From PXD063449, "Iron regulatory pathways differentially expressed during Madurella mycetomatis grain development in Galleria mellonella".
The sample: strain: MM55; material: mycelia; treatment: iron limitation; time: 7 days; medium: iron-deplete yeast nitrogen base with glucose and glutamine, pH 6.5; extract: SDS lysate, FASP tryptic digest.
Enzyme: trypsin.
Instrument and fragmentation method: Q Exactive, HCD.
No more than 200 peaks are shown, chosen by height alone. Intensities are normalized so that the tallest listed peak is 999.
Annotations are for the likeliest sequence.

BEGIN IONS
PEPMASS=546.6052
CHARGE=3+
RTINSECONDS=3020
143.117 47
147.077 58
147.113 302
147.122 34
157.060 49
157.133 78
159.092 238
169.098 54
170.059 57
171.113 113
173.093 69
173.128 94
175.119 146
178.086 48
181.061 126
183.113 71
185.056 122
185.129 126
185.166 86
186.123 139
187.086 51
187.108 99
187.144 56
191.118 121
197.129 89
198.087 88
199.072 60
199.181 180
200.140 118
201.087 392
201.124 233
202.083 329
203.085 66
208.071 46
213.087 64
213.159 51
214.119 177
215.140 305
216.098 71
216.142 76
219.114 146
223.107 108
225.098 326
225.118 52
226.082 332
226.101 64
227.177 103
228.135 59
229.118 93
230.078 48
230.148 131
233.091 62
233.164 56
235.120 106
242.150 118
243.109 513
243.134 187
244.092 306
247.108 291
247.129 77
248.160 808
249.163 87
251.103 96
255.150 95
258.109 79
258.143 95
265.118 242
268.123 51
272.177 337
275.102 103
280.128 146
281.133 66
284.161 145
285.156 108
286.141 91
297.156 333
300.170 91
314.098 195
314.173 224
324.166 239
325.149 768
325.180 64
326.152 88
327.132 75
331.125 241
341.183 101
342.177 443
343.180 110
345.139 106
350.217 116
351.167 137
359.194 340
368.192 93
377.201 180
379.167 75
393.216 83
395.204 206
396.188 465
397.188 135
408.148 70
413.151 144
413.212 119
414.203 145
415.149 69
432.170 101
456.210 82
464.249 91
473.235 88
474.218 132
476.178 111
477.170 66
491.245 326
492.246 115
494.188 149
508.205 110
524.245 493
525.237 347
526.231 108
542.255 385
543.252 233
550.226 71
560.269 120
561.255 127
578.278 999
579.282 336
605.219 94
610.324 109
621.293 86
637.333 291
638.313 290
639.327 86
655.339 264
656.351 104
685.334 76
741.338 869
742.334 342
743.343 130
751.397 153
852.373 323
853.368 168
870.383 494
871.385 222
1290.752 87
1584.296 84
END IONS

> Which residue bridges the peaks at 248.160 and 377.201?
The separation is 129.041, consistent with glutamate (E) at residue mass 129.043.

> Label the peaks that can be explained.
internal VA-CO 143.12; y1+ 147.11; internal VA 171.11; internal AE-CO 173.09; internal NV-CO 186.12; internal LL-CO 199.18; internal AE 201.09; internal SN 202.08; internal SN isotope 203.09; internal NV 214.12; internal EL-CO 215.14; internal NE-CO 216.10; internal EL-CO isotope 216.14; internal YS-CO 223.11; b2-H2O+ 225.10; b2-NH3+ 226.08; b2-H2O+ isotope 226.10; internal LL 227.18; y2-H2O+ 230.15; internal YS-H2O 233.09; b2+ 243.11; internal EL 243.13; internal NE 244.09; y2+ 248.16; y2+ isotope 249.16; internal YS 251.10; internal NVA 285.16; b3-H2O+ 324.17; b3-NH3+ 325.15; b3-NH3+ isotope 326.15; internal NET-H2O 327.13; internal SNE 331.13; b3+ 342.18; b3+ isotope 343.18; internal NET 345.14; y3-H2O+ 359.19; y3+ 377.20; b4-H2O+ 395.20; b4-NH3+ 396.19; b4-NH3+ isotope 397.19; b4+ 413.21; internal SNET 432.17; y4-H2O+ 473.24; y4-NH3+ 474.22; y4+ 491.25; y4+ isotope 492.25; internal EYSN 494.19; b5-H2O+ 524.25; b5+ 542.26; y5-H2O+ 560.27; y5-NH3+ 561.26; y5+ 578.28; y5+ isotope 579.28; b6-H2O+ 637.33; b6-NH3+ 638.31; b6+ 655.34; y6+ 741.34; b7-NH3+ 751.40; y7-H2O+ 852.37; y7+ 870.38; y7+ isotope 871.39

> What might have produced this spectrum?
QNVAELLEYSNETK 0.99

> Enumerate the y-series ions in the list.
y1, y2, y3, y4, y5, y6 and y7.

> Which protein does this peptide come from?
Ribosomal protein (MMYC01_210584, A0A175VN17), residues 11 to 24.

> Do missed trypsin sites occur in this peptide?
Missed sites: 0.

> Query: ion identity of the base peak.
m/z 578.278 is labelled y5+, which refers to the last 5 residues (SNETK), charge 1+.